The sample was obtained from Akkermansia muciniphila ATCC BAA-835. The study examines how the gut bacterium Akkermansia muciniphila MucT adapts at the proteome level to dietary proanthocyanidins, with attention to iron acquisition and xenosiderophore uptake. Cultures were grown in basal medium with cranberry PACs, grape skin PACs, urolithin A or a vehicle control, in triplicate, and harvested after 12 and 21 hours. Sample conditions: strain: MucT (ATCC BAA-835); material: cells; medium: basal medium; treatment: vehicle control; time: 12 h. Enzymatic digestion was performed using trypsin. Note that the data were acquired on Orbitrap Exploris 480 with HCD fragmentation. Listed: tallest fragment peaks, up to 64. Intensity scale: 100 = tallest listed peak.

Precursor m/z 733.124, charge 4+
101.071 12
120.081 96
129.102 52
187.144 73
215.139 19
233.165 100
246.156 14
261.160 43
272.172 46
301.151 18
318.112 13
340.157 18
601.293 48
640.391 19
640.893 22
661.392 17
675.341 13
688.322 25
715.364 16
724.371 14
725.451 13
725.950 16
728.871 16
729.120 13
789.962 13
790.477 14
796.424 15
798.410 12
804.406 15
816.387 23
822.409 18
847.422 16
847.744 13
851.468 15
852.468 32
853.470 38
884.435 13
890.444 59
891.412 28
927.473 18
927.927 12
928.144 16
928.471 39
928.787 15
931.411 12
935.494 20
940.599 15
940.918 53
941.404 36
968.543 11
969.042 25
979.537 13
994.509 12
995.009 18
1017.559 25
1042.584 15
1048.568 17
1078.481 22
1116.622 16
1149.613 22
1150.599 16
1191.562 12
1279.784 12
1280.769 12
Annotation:
- 246.156: y_2 +AR
- 601.293: y_5 +PEE
- 301.151: y_5++
- 688.322: y_6 +S
- 816.387: y_7 +Q
- 931.411: y_8 +D
- 1078.481: y_9 +F
- 1191.562: y_10 +I
- 798.410: y_13++ +LYK
- 804.406: y_20+++
- 847.422: y_21+++ +E
- 890.444: y_22+++ +E
- 928.144: y_23+++ +L
- 261.160: b_2 +FL
- 724.371: b_12++
- 715.364: b_12-H2O++
- 233.165: a_2
- 728.871: p-NH3++++
- 101.071: imm(Q)
- 120.081: imm(F)
- 729.120: p-NH3++++ M+1
- 928.471: y_23+++ M+1
Proposed peptides:
1. FLEETERETAKLYKIFDQSPEEAR: 99%
Share of listed intensity explained: 41% | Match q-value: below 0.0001 | Protein's organism: Akkermansia muciniphila | Stretches of unproven order: T5-K11, Y13-K14, P20-E22, A23-R24